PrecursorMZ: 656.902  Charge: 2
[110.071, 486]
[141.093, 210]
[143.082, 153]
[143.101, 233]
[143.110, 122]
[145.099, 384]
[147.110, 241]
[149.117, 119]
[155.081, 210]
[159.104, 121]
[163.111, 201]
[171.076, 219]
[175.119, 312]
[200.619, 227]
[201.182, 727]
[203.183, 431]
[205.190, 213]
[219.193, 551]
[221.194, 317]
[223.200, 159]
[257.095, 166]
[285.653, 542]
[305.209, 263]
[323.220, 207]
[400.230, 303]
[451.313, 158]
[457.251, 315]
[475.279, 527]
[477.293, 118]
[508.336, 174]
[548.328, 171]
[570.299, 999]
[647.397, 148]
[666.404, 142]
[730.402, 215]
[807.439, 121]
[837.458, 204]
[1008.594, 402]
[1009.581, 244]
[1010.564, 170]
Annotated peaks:
| m/z | ion |
|---|---|
| 451.313 | y1+ |
| 508.336 | y2+ |
| 666.404 | y4+ |
| 477.293 | b2+ |
| 548.328 | b3+ |
| 647.397 | b4+ |
| 305.209 | tag ion |
Likeliest peptide: [+304.2054]-TAAVSAGK[+304.2054]
Estimated probability: 80%
Could also be: anything else (20%)
Measured neutral mass: 1311.789 Da

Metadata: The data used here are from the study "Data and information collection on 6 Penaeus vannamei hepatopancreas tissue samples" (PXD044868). This one is from Penaeus vannamei. The sample: material: hepatopancreas; treatment: white spot syndrome virus infection; time: 12 h post infection. Proteins were proteolysed with trypsin. The data come from Q Exactive HF.